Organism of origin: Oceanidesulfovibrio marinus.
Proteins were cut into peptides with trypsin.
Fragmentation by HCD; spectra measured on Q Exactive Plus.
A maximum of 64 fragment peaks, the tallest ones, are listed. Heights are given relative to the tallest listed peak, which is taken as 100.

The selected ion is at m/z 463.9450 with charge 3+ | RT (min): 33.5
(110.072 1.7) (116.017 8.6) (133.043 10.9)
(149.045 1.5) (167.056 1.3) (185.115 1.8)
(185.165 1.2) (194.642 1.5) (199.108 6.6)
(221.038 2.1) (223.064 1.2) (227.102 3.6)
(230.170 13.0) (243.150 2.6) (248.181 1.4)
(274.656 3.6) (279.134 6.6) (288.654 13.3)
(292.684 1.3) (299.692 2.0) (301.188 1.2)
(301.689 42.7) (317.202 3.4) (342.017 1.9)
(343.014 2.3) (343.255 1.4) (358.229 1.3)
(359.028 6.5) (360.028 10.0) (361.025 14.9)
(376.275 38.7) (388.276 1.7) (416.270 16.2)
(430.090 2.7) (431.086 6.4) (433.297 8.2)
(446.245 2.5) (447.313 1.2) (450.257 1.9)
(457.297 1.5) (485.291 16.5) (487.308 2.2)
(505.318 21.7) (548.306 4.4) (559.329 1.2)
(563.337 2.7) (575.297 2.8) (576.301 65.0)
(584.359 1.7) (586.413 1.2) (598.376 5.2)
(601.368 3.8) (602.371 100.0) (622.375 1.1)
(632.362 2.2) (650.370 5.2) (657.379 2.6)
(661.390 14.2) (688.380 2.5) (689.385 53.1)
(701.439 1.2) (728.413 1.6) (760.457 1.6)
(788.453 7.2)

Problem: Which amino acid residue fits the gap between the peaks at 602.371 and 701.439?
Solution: The interval measures 99.068 and matches valine (V), residue mass 99.068.

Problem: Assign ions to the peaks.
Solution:
mz,ion
376.275,y1 +K(+229.16)
505.318,y2 +E
602.371,y3 +P
301.689,y3++
701.439,y4 +V
317.202,b1 +(+229.16)-S
416.270,b2 +V
576.301,b3 +C(+57.02)
689.385,b4 +L
788.453,b5 +V
487.308,y2-H2O
584.359,y3-H2O
292.684,y3-H2O++
388.276,a2
548.306,a3
661.390,a4
760.457,a5
199.108,PE-CO internal
227.102,PE internal
133.043,imm. C(cam)
230.170,cleaved tag

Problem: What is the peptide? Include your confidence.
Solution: (+229.16)-SVC(+57.02)LVPEK(+229.16), 0.99

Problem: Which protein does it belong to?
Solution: Pyridoxine 5'-phosphate synthase (pdxJ, A0A6P1ZJU8), residues 88 to 95.

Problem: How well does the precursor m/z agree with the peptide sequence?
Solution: Calculated m/z 463.9440 implies an error of +2.0 ppm.

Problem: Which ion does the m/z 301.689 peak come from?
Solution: It is y3++ at m/z 301.689: the last 3 residues (PEK), charge 2+.